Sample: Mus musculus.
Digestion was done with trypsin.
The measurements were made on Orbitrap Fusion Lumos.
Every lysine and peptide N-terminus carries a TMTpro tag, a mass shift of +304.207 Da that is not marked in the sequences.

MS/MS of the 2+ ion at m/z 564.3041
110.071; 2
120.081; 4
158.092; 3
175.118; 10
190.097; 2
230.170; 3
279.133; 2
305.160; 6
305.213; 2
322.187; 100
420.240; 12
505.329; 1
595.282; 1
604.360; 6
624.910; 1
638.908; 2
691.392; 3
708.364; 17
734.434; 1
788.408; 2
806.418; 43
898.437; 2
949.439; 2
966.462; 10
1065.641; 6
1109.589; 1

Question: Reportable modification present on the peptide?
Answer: No, none to report.

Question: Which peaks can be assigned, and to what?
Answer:
ion	m/z
y1 +R	175.118
y2 +F	322.187
y5 +ASD	595.282
y6 +I	708.364
b1 +D	420.240
b3 +IA	604.360
b4 +S	691.392
b5 +D	806.418
y1-NH3	158.092
y2-NH3	305.160
b5-H2O	788.408
a2	505.329
immonium F	120.081
whole tag	305.213

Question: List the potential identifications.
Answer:
1. DIASDFR - 99%

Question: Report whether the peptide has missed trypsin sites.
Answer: No missed sites.

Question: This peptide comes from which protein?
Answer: Nebulin-related-anchoring protein (Nrap, Q80XB4), residues 1541 to 1547.

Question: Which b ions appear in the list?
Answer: b1, b3, b4 and b5.